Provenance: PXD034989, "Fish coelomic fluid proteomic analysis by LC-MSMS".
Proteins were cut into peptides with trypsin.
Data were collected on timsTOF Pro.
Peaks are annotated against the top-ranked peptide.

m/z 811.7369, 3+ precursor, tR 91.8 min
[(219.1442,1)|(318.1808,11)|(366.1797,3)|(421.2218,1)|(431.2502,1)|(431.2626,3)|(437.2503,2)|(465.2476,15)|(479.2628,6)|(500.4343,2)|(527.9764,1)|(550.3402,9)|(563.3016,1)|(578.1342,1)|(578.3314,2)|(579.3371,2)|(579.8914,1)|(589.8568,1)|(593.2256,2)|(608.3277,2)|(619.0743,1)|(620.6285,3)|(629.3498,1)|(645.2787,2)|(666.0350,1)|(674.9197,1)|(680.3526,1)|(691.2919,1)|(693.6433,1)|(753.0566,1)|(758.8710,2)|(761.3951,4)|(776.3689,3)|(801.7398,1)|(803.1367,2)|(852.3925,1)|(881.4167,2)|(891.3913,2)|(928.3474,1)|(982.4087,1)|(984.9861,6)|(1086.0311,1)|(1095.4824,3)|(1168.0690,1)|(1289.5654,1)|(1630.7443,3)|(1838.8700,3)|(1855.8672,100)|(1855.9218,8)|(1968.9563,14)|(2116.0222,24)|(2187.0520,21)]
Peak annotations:
* 776.3689 = y7
* 891.3913 = y8
* 1095.4824 = y10
* 1289.5654 = y12
* 645.2787 = y12++
* 1630.7443 = y15
* 1855.8672 = y18
* 1968.9563 = y19
* 984.9861 = y19++
* 2116.0222 = y20
* 2187.0520 = y21
* 318.1808 = b3
* 465.2476 = b4
* 578.3314 = b5
* 437.2503 = a4
* 550.3402 = a5
* 366.1797 = int FAF
* 479.2628 = int FAFI
Top candidate: VFAFIPGADLIGHGFDAAAEQMR
Chance of being right: 90%
Mods: none; Formula: C111H165N29O31S; Calculated monoisotopic mass: 2432.1947 Da; Bond coverage: 9 of 22; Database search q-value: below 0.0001; Measured neutral mass: 2432.189 Da; Stretches of unproven order: V1-F2, P6-A8, D9-I11, G12-H13, G14-F15, A17-R23